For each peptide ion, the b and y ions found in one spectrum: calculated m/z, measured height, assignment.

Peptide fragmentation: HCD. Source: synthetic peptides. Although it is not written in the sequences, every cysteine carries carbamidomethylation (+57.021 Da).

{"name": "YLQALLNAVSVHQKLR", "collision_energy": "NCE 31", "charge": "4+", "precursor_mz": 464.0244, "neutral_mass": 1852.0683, "Mz": [175.119,277.155,288.203,341.211,390.746,405.213,416.298,434.262,476.250,483.796,519.314,544.357,576.336,589.334,632.878,681.415,702.419,724.938,780.484,816.461,867.516,966.584], "intensity": [0.170,0.150,0.080,0.640,0.160,0.360,0.140,1.000,0.540,0.700,0.510,0.370,0.650,0.270,0.130,0.550,0.070,0.020,0.150,0.040,0.630,0.090], "annotation": ["y1","b2","y2","y5²⁺","y6²⁺","b3","y3","y7²⁺","b4","y8²⁺","y9²⁺","y4","y10²⁺","b5","y11²⁺","y5","b6","y13²⁺","y6","b7","y7","y8"]}

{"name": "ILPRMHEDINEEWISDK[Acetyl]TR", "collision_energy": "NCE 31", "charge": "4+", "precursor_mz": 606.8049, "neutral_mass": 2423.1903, "Mz": [175.119,227.175,276.167,324.669,381.211,446.272,496.753,553.295,561.299,610.316,648.331,674.838,739.359,748.429,761.415,832.398,877.471,947.495,992.498,1105.582,1477.710], "intensity": [0.050,0.050,0.050,0.060,0.010,0.150,0.080,0.060,0.150,0.180,1.000,0.330,0.660,0.040,0.240,0.110,0.010,0.060,0.060,0.060,0.040], "annotation": ["y1","b2","y2","y5²⁺","y6²⁺","y3","b8²⁺","b9²⁺","y4","b10²⁺","y5","b11²⁺","b12²⁺","b6","y6","b13²⁺","b7","y7","b8","b9","b12"]}

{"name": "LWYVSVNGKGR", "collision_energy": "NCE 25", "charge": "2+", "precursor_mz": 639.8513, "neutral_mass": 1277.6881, "Mz": [232.140,300.171,463.234,490.270,531.300,562.302,583.309,630.368,717.400,816.469,979.532], "intensity": [0.053,0.842,0.421,0.579,0.158,0.105,0.316,0.158,0.737,0.579,1.000], "annotation": ["y2","b2","b3","y9²⁺","y5","b4","y10²⁺","y6","y7","y8","y9"]}

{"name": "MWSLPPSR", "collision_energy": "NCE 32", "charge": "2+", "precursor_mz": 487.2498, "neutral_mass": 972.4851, "Mz": [175.119,228.632,318.127,359.204,405.159,456.257,569.341,656.373,842.452], "intensity": [0.090,0.080,0.200,0.050,0.100,0.700,0.150,1.000,0.140], "annotation": ["y1","y4²⁺","b2","y3","b3","y4","y5","y6","y7"]}

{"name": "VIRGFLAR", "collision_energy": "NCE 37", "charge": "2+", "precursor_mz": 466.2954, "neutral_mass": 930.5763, "Mz": [175.119,213.160,246.156,359.240,360.219,369.261,416.761,426.282,506.309,563.330,573.351,686.435,757.472], "intensity": [1.000,0.120,0.070,0.070,0.160,0.170,0.160,0.050,0.100,0.890,0.390,0.470,0.280], "annotation": ["y1","b2","y2","y3","y6²⁺","b3","y7²⁺","b4","y4","y5","b5","b6","b7"]}